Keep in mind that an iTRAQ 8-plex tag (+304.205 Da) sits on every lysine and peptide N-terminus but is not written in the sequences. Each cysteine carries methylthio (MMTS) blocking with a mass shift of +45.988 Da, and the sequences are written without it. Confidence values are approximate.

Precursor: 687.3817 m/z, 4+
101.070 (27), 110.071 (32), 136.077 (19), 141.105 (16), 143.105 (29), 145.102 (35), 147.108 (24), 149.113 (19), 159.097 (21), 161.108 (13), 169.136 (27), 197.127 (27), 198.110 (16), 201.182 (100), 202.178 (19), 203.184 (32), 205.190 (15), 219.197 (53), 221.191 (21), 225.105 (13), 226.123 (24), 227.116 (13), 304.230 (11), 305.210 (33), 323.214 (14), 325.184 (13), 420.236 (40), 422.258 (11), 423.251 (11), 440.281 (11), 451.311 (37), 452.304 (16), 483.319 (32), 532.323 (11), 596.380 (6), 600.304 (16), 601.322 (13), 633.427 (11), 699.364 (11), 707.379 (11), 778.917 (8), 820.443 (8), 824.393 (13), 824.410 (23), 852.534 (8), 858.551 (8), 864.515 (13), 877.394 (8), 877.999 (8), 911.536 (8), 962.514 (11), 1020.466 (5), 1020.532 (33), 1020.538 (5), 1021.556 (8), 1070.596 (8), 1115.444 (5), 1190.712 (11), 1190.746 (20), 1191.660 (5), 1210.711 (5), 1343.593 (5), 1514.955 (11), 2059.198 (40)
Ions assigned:
imm(Q) 101.070
imm(H) 110.071
whole tag 305.210
internal-QPV 325.184
b1 420.236
y1 451.311
b3^2 483.319
y2 600.304
y4 824.410
b2 852.534
y6 1020.532
b5 1190.746
Rank 1: DKLPQPVQPDPVSHCK (confidence 99%)
Formula: C100[13C]21H200N31[15N]3O33S2; Theoretical neutral mass: 2745.5074 Da; Error: -3.5 ppm; Intensity explained: 27%; Protein: Integrin beta-1 (ITGB1, P05556); Position in protein: 677-692; Organism: Homo sapiens; Stretches of unproven order: P4-Q5, P6-D10, P11-V12, S13-H14

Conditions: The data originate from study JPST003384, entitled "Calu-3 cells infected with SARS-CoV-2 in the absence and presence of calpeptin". Organism: Homo sapiens. Sample details: strain: Calu-3; material: cells. Cleaved with trypsin. For these measurements the instrument was TripleTOF 5600.